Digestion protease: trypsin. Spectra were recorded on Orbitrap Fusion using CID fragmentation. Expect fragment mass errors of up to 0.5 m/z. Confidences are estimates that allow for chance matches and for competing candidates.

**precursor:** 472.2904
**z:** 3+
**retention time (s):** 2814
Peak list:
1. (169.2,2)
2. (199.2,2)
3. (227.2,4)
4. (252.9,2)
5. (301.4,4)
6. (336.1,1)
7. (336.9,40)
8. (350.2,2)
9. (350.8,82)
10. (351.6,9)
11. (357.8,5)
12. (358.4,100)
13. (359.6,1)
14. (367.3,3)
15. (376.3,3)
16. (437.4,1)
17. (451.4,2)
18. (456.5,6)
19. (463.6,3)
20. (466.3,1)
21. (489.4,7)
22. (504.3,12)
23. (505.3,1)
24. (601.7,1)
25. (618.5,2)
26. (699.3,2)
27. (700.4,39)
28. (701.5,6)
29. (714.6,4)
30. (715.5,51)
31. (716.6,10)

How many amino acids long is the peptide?
A total of 8 residues.

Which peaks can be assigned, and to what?
252.9,b2(2+)
301.4,b3(2+)
350.8,b4(2+)
358.4,y4(2+)
367.3,b1
376.3,y1
456.5,y6(2+)
489.4,y2
504.3,b2
505.3,b2 M+1
618.5,y3
700.4,b4
701.5,b4 M+1
715.5,y4
716.6,y4 M+1

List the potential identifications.
#1 (tmt)-HHPVPELK(tmt): very strong, 99%

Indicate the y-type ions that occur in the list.
y1, y2, y3, y4 and y6.

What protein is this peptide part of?
Acetyltransferase (PAPYR_2713, A0ABQ8URC8), residues 20 to 27.